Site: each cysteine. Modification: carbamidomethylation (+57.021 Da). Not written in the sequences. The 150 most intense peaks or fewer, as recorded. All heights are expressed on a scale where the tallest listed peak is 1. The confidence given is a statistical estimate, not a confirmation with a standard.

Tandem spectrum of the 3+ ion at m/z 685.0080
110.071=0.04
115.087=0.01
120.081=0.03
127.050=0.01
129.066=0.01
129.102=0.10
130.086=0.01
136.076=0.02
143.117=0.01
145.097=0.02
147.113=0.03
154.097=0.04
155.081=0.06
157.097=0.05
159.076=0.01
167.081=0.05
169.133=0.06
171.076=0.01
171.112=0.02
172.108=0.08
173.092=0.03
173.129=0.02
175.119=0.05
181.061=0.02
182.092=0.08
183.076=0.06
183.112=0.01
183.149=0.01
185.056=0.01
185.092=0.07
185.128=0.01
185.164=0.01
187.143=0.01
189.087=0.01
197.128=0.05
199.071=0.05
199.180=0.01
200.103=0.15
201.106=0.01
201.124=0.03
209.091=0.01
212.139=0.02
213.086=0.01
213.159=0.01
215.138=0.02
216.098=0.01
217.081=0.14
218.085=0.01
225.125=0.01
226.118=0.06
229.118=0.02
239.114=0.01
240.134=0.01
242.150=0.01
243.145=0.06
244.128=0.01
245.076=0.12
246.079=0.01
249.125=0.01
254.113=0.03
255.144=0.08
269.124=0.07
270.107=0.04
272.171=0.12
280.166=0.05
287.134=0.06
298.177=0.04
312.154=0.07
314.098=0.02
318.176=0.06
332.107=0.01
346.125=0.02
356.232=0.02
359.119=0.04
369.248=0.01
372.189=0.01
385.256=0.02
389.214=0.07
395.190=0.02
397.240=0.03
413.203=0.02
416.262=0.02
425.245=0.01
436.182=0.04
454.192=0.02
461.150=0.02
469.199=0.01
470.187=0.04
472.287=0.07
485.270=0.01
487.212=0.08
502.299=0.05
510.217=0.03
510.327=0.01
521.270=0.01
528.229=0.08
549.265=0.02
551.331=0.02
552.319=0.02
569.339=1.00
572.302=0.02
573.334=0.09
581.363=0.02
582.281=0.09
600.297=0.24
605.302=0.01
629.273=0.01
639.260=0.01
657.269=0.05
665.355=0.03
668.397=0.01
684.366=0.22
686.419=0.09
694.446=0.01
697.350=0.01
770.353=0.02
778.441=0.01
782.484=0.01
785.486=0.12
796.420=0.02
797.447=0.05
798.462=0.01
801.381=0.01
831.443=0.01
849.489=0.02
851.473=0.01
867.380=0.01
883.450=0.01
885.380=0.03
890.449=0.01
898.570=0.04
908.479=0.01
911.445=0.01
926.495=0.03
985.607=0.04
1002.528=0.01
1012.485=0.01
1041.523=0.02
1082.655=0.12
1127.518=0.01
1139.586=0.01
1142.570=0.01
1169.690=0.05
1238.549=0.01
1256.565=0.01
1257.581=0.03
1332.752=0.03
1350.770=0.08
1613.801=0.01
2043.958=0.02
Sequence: DENKIPVDTDEIDPSLPR [0.99]
Chemical formula: C87H141N23O34
Mass error: +0.5 ppm
Bond coverage: 15 of 17
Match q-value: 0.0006
Neutral mass: 2052.002 Da
Ions assigned: 175.119 = y1, 272.171 = y2, 385.256 = y3, 472.287 = y4, 569.339 = y5, 797.447 = y7, 926.495 = y8, 1041.523 = y9, 1142.570 = y10, 1257.581 = y11, 245.076 = b2, 359.119 = b3, 487.212 = b4, 600.297 = b5, 697.350 = b6, 796.420 = b7, 911.445 = b8, 1012.485 = b9, 1127.518 = b10, 1256.565 = b11, 255.144 = y2-NH3, 551.331 = y5-H2O, 552.319 = y5-NH3, 908.479 = y8-H2O, 469.199 = b4-H2O, 470.187 = b4-NH3, 582.281 = b5-H2O, 1238.549 = b11-H2O, 217.081 = a2, 572.302 = a5, 883.450 = a8, 157.097 = internal-PS-CO, 167.081 = internal-PS-H2O, 169.133 = internal-PV-CO, 173.129 = internal-SL-CO, 183.112 = internal-SL-H2O, 185.092 = internal-PS, 197.128 = internal-PV, 201.124 = internal-SL, 213.086 = internal-DP, 229.118 = internal-ID, 243.145 = internal-NK, 280.166 = internal-PSL-H2O, 298.177 = internal-PSL, 312.154 = internal-PVD, 314.098 = internal-DTD-H2O, 332.107 = internal-DTD, 346.125 = internal-TDE, 356.232 = internal-NKI, 372.189 = internal-ENK, 413.203 = internal-PVDT, 461.150 = internal-DTDE, 485.270 = internal-ENKI, 528.229 = internal-PVDTD, 657.269 = internal-PVDTDE, 218.085 = a2 13C, 246.079 = b2 13C

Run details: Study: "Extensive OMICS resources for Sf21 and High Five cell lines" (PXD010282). Organisms in this study: Spodoptera frugiperda and Trichoplusia ni. The sample: strain: Sf21; material: cells; extract: tryptic peptides, high pH reversed-phase prefractionated; method: MaxQuant Andromeda peak list, HCD FTMS. The peptides come from proteins digested with trypsin. The software merged each recognised isotope cluster into one peak at charge 1.